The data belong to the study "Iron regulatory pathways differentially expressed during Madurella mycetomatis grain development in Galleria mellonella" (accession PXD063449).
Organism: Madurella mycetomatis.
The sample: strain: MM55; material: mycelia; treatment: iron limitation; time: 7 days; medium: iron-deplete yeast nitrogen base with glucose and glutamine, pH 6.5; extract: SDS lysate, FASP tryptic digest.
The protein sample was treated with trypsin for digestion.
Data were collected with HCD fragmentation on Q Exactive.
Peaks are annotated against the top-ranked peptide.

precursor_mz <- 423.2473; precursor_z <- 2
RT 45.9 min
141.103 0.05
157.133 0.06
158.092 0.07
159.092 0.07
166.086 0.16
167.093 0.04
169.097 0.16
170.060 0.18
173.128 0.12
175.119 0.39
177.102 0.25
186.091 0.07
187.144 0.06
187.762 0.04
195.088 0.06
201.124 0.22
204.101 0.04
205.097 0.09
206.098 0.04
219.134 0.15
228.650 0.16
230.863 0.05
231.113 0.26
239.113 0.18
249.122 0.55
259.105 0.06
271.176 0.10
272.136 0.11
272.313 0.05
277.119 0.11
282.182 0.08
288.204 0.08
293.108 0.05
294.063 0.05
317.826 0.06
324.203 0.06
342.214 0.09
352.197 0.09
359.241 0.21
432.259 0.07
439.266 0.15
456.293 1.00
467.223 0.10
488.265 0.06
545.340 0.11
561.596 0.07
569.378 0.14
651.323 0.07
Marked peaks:
141.103	int. PA-CO
158.092	y1-NH3
169.097	int. PA
175.119	y1
228.650	y4++
249.122	a2
259.105	b2-H2O
271.176	y2-NH3
277.119	b2
282.182	int. LPA
288.204	y2
342.214	y3-NH3
359.241	y3
439.266	y4-NH3
456.293	y4
569.378	y5
Peptide call: EFLPALR 0.99
Modified residues: none; Molecular formula: C40H64N10O10; Monoisotopic mass: 844.4807 Da; Mass error: -0.8 ppm; Explained intensity: 52%; Bonds covered: 5 of 6; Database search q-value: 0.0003; Protein: ribonuclease Z (MMYC01_207839, A0A175W0V5); Location: 936-942